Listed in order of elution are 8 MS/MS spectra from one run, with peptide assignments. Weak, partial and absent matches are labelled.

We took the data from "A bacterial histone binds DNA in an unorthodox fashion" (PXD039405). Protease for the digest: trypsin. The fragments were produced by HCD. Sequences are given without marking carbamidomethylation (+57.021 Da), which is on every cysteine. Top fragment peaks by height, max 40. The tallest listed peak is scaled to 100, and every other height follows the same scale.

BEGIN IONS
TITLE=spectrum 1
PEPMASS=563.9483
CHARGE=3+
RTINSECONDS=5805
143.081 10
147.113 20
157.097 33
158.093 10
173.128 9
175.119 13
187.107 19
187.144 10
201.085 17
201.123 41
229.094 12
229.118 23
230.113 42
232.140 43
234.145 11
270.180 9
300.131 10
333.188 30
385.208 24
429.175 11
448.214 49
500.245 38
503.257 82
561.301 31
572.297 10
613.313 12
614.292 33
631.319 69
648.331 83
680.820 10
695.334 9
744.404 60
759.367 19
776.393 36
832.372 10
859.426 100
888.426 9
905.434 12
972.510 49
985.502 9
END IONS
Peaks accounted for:
158.09 y1-NH3
175.12 y1
229.09 b2
300.13 b3
333.19 y3
429.18 b4
448.21 y4
561.30 y5
648.33 y6
695.33 b7-NH3
759.37 y7-NH3
776.39 y7
905.43 y8
Match: NNAELVAAEQSLDSAR with an M+2 precursor 99%
Explained intensity: 29%
Residues the ladder does not order: L5-A8, S14-A15

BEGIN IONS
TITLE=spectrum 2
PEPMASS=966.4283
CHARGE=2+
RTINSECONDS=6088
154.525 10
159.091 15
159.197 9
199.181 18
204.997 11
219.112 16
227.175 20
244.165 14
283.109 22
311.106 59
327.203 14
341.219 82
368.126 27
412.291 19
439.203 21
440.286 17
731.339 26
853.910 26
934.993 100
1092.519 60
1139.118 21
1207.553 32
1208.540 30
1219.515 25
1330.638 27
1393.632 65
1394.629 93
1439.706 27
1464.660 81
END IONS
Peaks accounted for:
159.09 imm(W)
283.11 a2
311.11 b2
368.13 b3
1092.52 y9
1207.55 y10
1393.63 y11
1394.63 y11 isotope
1464.66 y12
Match: M(ox)YGVAWDSTEEIQTER with an M+1 precursor 90%
Explained intensity: 46%
Residues the ladder does not order: M1-Y2, S8-R16

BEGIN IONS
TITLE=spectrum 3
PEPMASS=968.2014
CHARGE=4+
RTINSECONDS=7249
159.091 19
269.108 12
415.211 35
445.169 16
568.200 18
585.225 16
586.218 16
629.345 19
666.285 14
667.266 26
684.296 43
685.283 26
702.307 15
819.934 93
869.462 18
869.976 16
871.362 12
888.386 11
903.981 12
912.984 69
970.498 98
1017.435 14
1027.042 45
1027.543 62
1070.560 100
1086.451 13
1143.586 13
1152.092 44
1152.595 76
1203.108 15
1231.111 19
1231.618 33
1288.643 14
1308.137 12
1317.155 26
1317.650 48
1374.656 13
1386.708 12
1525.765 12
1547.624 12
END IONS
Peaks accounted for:
159.09 imm(W)
269.11 internal HM
415.21 y3
445.17 b5
585.23 b7-H2O
586.22 b7-NH3
629.35 y5
684.30 b8-H2O
685.28 b8-NH3
702.31 b8
819.93 y15++
869.46 y16++
871.36 b9-NH3
888.39 b9
903.98 y17-H2O++
912.98 y17++
970.50 y18++
1017.44 b10
1027.04 y19++
1027.54 y19++ isotope
1070.56 y20++
1086.45 b11-H2O
1143.59 y21-NH3++
1152.09 y21++
1152.60 y21++ isotope
1231.11 y23++
1231.62 y23++ isotope
1288.64 y12
1308.14 y25-H2O++
1317.16 y25++
1317.65 y25++ isotope
1547.62 b16-H2O
Match: AGSNDGTVWESMGDGTYSLDSVPRPEGTGTTITLHMK with an M+2 precursor 90%
Explained intensity: 89%
Residues the ladder does not order: A1-D5, G6-V8, S11-M12, G13-D14, G15-T16, P23-P25, E26-I32, T33-L34, H35-K37

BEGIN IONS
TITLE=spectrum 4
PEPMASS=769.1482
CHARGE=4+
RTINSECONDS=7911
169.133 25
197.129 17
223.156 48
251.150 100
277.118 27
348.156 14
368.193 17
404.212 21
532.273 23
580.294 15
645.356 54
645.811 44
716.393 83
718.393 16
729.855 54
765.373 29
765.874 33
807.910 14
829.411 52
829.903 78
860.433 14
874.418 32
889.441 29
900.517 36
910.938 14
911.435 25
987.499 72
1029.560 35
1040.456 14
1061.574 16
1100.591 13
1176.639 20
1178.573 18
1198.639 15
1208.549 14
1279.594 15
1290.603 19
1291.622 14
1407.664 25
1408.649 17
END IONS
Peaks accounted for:
807.91 y14++
874.42 b8
889.44 y15++
987.50 b9
1061.57 y9
1100.59 b10
1178.57 b22++
1198.64 y10
Match: VKDDSESLLLPVYMGVEHNAASW(diox)LVLR 35%; alternatively another sequence or form 65%

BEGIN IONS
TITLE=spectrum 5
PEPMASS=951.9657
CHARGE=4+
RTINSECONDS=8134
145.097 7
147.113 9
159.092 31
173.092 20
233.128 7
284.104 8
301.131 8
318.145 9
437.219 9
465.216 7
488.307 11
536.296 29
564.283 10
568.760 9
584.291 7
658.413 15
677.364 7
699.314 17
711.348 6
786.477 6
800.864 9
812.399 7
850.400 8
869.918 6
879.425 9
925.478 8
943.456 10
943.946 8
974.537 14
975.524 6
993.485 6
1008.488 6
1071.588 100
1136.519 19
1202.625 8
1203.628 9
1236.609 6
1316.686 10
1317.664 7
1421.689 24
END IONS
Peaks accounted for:
145.10 a2
147.11 y1
159.09 imm(W)
173.09 b2
318.15 internal PYG
465.22 internal PYGF
488.31 y4
536.30 y10++
564.28 internal PYGFV
584.29 internal PGMQGI
658.41 y6
677.36 internal PYGFVI
711.35 b14++
786.48 y7
869.92 b17++
943.46 b18++
974.54 y9
1071.59 y10
1202.63 y11
1203.63 y11 isotope
1236.61 b12
1317.66 y12
1421.69 b14
Match: TALPM(ox)IQAAHDAGQPYGFVISDWN(deam)MPGMQGIDLLK with an M+2 precursor 70%; alternatively TALPM(ox)IQAAHDAGQPYGFVISDWNMPGMQGIDLLK with an M+3 precursor 20%
Deamidation and a 13C precursor both add about 1 Da.

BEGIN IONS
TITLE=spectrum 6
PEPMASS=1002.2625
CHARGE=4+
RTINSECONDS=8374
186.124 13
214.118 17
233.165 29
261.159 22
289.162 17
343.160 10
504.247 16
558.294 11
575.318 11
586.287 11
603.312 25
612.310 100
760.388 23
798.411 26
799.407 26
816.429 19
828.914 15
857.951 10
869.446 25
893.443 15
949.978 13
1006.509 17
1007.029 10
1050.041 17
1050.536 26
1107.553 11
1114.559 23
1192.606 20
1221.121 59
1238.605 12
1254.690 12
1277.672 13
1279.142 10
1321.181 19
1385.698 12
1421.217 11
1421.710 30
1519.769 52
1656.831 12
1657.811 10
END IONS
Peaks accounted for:
186.12 internal NV-CO
214.12 internal NV
233.17 a2
261.16 b2
289.16 y2
343.16 internal ENV
504.25 b4
575.32 a5
586.29 b5-NH3
603.31 b5
612.31 y5
760.39 y14++
798.41 y7
799.41 b7-NH3
816.43 b7
828.91 y15++
869.45 y8
893.44 y16++
949.98 y17++
1006.51 y9
1050.04 y19++
1050.54 b9
1107.55 y10
1114.56 y20++
1192.61 y22++
1221.12 y23++
1238.61 y11
1277.67 y24++
1321.18 y25++
1385.70 y26++
1421.22 y27++
1421.71 y27++ isotope
1519.77 y14
1656.83 y15
Match: FLENVNVFSLAESLGGVESLIEHPAIMTHASVPPENR with an M+2 precursor 99%
Explained intensity: 92%
Residues the ladder does not order: F1-L2, E3-N4, N6-V7, F8-S9, G16-V17, S19-L20, P24-I26, S31-V32, P33-E35, N36-R37

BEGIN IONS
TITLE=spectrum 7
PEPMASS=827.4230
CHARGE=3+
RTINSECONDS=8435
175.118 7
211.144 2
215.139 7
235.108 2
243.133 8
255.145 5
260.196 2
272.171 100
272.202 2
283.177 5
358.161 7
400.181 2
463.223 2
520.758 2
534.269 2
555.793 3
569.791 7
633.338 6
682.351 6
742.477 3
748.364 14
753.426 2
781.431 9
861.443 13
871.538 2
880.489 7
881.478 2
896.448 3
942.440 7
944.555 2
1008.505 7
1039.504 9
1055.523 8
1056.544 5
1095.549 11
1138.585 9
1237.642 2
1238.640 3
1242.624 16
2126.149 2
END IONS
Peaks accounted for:
175.12 y1
215.14 a2
235.11 internal FS
243.13 b2
255.15 y2-NH3
272.17 y2
283.18 internal PGK
358.16 b3
400.18 internal VEGN
463.22 internal SFLD
534.27 y4
569.79 b11++
633.34 y5
748.36 y6
861.44 y7
1008.51 y8
1039.50 b10
1095.55 y9
1138.59 b11
1237.64 b12
1238.64 b12 isotope
1242.62 y10
Match: IEDPGKVEGNVVFSFLDVFDPR with an M+1 precursor 99%
Explained intensity: 78%
Residues the ladder does not order: I1-E2, P4-N10, F19-D20

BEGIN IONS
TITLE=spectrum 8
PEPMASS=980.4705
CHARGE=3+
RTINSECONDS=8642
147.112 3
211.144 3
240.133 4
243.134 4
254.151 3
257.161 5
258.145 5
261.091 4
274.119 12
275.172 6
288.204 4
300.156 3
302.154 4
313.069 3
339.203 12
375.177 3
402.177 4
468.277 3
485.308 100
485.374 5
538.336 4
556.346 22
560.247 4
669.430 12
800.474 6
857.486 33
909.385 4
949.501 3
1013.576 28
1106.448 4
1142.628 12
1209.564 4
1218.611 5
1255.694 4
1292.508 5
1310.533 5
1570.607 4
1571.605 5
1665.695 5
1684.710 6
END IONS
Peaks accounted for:
147.11 y1
211.14 internal PL
243.13 internal EL
257.16 y2-H2O
258.15 y2-NH3
261.09 internal ME
274.12 b2
275.17 y2
300.16 internal IEG
302.15 internal GMI
339.20 internal PLQ
402.18 b3
468.28 y4-NH3
485.31 y4
556.35 y5
560.25 b5
669.43 y6
800.47 y7
857.49 y8
1013.58 y10
1106.45 b10
1142.63 y11
1255.69 y12
1292.51 b12-H2O
1310.53 b12
1570.61 b14
1571.61 b14 isotope
1665.70 b15-H2O
Match: SWQGTSTDDQGFMELIEGVGMIAPLQK with an M+1 precursor 99%
Explained intensity: 87%
Residues the ladder does not order: S1-W2, G4-T5, S6-Q10, G11-F12, M13-E14, G18-V19, P24-L25